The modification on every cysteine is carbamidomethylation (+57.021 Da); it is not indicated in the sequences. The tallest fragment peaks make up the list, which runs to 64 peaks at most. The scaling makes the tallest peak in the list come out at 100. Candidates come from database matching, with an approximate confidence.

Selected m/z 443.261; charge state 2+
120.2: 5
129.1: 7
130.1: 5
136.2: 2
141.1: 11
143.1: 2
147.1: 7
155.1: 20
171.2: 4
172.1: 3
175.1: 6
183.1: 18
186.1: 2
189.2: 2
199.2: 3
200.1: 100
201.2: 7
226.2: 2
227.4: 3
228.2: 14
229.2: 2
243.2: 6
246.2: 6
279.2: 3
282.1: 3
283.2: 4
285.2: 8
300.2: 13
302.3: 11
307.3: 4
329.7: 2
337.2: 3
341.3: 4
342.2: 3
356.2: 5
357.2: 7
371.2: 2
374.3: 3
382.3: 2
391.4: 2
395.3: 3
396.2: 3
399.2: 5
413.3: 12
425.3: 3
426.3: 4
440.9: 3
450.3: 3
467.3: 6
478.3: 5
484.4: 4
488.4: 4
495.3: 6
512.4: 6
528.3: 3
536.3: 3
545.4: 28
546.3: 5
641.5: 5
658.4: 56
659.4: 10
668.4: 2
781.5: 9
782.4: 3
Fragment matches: 147.1 [y1], 246.2 [y2], 374.3 [y3], 488.4 [y4], 545.4 [y5], 658.4 [y6], 228.2 [b2], 341.3 [b3], 512.4 [b5], 129.1 [y1-H2O], 356.2 [y3-H2O], 357.2 [y3-NH3], 528.3 [y5-NH3], 495.3 [b5-NH3], 200.1 [a2], 484.4 [a5], 546.3 [y5 13C], 659.4 [y6 13C]
Best candidate: NILGNQVK
Estimated confidence: confident
Elemental formula: C38H68N12O12; Calculated mass: 884.5080 Da; Share of listed intensity explained: 54%; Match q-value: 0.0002; Protein: Chaperone protein HtpG (htpG, P57555); Residues the ladder does not order: N1-I2

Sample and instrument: Sampled organism(s): Buchnera aphidicola str. APS (Acyrthosiphon pisum). Experimental condition: strain: APS (symbiont of Acyrthosiphon pisum); material: Buchnera cells isolated from pea aphids; host: Acyrthosiphon pisum line LSR1, 4th instar. Digestion: trypsin. Measurements were performed with Orbitrap Fusion as the instrument. Low-resolution MS/MS; allow 0.5 m/z on fragment masses.